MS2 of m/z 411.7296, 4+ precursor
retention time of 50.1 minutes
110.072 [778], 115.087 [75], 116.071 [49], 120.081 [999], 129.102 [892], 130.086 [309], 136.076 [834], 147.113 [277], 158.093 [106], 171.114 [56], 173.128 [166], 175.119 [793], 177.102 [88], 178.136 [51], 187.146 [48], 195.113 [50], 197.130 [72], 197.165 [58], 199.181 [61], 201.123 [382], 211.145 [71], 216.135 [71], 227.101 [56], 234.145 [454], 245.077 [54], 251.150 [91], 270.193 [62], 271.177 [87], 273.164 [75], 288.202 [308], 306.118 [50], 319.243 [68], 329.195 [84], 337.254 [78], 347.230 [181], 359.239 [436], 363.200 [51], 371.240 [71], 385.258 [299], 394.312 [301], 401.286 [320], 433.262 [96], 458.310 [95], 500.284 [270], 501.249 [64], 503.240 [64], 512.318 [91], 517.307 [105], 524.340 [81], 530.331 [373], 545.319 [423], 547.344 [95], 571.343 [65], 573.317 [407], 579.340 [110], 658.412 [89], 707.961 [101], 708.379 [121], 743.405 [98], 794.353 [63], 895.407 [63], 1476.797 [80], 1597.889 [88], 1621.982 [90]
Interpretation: RLTEKDEEIEIIR (prob. 99%)
Mods: none | Molecular formula: C70H122N20O25 | Theoretical neutral mass: 1642.8890 Da | Precursor error: +0.2 ppm | Bonds covered: 9 of 12 | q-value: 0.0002 | Taxon: Apis mellifera | Precursor neutral mass: 1642.889 Da
Peaks accounted for:
y1 175.12
y4 530.33
y3 401.29
y2 288.20
b4 500.28
y1-NH3 158.09
b6 743.41
y4-H2O 512.32
y2-NH3 271.18
b3 371.24
b8^2 501.25
b2 270.19
b6-H2O^2 363.20

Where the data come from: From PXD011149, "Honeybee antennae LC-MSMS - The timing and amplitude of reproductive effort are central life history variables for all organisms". Source species: Apis mellifera. For digestion, trypsin was used. MS used: Q Exactive.